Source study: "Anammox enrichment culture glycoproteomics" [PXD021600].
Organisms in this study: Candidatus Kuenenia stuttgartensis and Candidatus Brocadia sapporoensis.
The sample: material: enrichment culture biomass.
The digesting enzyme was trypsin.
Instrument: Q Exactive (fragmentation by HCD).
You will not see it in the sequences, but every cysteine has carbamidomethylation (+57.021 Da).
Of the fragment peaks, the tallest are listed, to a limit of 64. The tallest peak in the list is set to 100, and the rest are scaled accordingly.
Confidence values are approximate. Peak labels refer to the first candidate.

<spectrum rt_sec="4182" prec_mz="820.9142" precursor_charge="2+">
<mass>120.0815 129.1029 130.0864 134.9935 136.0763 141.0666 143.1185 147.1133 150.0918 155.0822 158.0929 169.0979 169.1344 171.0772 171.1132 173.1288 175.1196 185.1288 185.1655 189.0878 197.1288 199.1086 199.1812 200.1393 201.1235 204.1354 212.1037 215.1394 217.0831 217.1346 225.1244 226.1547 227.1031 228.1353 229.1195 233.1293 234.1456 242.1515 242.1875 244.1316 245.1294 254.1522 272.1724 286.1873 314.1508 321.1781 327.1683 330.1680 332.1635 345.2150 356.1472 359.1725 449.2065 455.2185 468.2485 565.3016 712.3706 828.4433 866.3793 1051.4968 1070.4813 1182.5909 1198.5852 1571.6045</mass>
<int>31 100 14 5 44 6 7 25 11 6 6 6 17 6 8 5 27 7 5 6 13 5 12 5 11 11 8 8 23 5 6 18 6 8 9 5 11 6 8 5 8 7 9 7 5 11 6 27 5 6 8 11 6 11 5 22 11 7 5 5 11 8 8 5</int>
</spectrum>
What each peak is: 147.11 y1 +K, 234.15 y2 +S, 321.18 y3 +S, 468.25 y4 +F, 565.30 y5 +P, 712.37 y6 +F, 1070.48 y9 +NED, 1198.59 y10 +K, 217.08 b2 +TD, 330.17 b3 +L, 129.10 y1-H2O, 130.09 y1-NH3, 189.09 a2, 314.15 internal PFS-H2O, 332.16 internal PFS, 120.08 imm. F
Peptide matches:
- TDLLKNEDFPFSSK (0.99)
Mods: none
Molecular formula: C74H113N17O25
Cleavages seen: 10 of 13
Precursor neutral mass: 1639.814 Da
Order taken from the database: T1-D2, N6-D8